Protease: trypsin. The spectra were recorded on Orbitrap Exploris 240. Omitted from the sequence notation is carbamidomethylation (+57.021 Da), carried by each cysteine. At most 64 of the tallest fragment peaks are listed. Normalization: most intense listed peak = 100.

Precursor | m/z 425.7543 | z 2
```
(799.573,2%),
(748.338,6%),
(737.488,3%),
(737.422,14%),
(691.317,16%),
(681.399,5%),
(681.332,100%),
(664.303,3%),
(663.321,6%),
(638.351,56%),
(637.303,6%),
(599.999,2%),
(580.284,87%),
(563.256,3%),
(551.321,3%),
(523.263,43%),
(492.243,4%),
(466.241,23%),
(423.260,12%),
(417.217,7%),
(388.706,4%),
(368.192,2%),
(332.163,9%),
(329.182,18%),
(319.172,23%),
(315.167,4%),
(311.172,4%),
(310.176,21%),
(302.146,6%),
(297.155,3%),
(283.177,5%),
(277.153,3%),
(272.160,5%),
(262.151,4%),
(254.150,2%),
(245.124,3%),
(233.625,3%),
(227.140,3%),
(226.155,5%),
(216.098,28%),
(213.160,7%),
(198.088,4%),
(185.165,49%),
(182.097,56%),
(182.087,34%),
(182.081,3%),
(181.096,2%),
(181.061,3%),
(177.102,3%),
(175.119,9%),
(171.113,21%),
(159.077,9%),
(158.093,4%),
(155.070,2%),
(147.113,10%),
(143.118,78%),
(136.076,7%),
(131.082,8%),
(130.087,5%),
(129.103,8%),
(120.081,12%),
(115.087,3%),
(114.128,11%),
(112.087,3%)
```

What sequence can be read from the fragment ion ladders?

The precursor has m/z 425.7543 and charge 2+, which gives a neutral mass of 849.494 Da.

Take water plus a proton (19.018) as the start and read the y series from the C-terminus:
y1 147.113: +128.095 = K
y2 310.176: +163.063 = Y
y3 423.260: +113.084 = L/I
y4 551.321: +128.061 = Q
y5 638.351: +87.030 = S
y6 737.422: +99.071 = V
The whole peptide (MH+) lies 113.08 above the last y ion, matching L/I

For the matched peptide, LVSQLYK, the calculated mass is 849.496 Da. Telling L from I takes more than these masses.

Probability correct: 0.99
Fragment annotation: [(129.103, "y1-H2O"), (130.087, "y1-NH3"), (136.076, "Imm-Y"), (147.113, "y1"), (185.165, "a2"), (213.160, "b2"), (297.155, "internal VSQ-H2O"), (310.176, "y2"), (311.172, "internal SQL-H2O"), (315.167, "internal VSQ"), (329.182, "internal SQL"), (423.260, "y3"), (492.243, "internal SQLY"), (551.321, "y4"), (638.351, "y5"), (737.422, "y6")]